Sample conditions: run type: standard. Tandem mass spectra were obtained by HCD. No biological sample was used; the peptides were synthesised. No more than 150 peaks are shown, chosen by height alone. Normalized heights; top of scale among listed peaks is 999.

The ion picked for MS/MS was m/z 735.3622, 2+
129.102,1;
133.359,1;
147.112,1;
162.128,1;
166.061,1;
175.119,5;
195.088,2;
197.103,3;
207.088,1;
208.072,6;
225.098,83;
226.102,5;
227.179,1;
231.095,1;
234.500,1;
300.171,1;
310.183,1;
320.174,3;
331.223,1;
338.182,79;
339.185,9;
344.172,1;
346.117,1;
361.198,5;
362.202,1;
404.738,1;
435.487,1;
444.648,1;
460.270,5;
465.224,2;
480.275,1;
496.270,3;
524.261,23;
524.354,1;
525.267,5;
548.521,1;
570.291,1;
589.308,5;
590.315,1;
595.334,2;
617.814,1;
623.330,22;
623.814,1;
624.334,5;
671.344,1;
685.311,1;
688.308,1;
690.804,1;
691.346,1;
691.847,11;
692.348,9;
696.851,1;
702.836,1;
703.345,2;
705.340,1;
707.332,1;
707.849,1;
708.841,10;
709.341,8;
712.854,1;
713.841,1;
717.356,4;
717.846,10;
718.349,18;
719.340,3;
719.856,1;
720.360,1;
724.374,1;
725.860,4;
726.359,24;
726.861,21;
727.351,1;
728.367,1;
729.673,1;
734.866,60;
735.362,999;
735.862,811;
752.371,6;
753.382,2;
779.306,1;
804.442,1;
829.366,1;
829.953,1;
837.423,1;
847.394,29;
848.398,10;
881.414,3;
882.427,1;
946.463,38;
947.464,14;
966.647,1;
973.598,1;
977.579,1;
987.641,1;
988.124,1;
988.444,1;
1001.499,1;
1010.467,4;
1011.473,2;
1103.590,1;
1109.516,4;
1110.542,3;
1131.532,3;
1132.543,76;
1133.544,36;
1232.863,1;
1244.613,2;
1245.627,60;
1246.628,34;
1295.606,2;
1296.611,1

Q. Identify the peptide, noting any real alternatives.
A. SHLWVEEEVWR
Conf.: 99%
Not ruled out: nothing close

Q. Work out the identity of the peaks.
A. y1 175.119, a2 197.103, b2-H2O 207.088, b2 225.098, b2 isotope 226.102, internal LW 300.171, b3-H2O 320.174, b3 338.182, b3 isotope 339.185, y2-NH3 344.172, y2 361.198, y2 isotope 362.202, y3 460.270, y7-NH3²⁺ 465.224, a4 496.270, b4 524.261, b4 isotope 525.267, y4 589.308, y4 isotope 590.315, a5 595.334, b5 623.330, b5 isotope 624.334, y10²⁺ 691.847, y10²⁺ isotope 692.348, y5 718.349, a6 724.374, precursor-H2O²⁺ 726.359, precursor-H2O²⁺ isotope 726.861, precursor²⁺ 735.362, precursor²⁺ isotope 735.862, b6 752.371, y6 847.394, y6 isotope 848.398, b7 881.414, y7 946.463, y7 isotope 947.464, b8 1010.467, b8 isotope 1011.473, b9 1109.516, y8 1132.543, y8 isotope 1133.544, y9 1245.627, y9 isotope 1246.628, b10 1295.606, b10 isotope 1296.611

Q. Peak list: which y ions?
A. y1, y2, y3, y4, y5, y6, y7, y8, y9 and y10.